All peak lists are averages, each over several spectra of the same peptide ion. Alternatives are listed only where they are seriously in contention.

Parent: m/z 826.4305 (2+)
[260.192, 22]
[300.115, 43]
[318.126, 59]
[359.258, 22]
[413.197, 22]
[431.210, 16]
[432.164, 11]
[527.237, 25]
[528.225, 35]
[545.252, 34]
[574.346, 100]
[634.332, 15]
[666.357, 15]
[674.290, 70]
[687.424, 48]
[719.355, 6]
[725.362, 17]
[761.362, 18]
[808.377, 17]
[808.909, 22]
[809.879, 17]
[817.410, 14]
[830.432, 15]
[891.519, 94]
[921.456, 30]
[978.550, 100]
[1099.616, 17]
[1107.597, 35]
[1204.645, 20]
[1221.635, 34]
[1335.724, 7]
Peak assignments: 260.192 [y2], 359.258 [y3], 574.346 [y5], 687.424 [y6], 891.519 [y8], 978.550 [y9], 1107.597 [y10], 1221.635 [y11], 725.362 [y13++], 318.126 [b3], 431.210 [b4], 545.252 [b5], 674.290 [b6], 300.115 [b3-H2O], 413.197 [b4-H2O], 527.237 [b5-H2O], 528.225 [b5-NH3], 817.410 [precursor-H2O++]
Proposed peptide: TTDLNESGFISQVLK
Match confidence: 0.99
PTMs: none; Elemental formula: C72H118N18O26; Calculated monoisotopic mass: 1650.8465 Da; Matched intensity: 79%; Cleavages seen: 10 of 14; Residues the ladder does not order: G8-F9, S11-Q12, L14-K15

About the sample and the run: This sample is of Zea mays origin. The technique used to fragment the peptides was CID.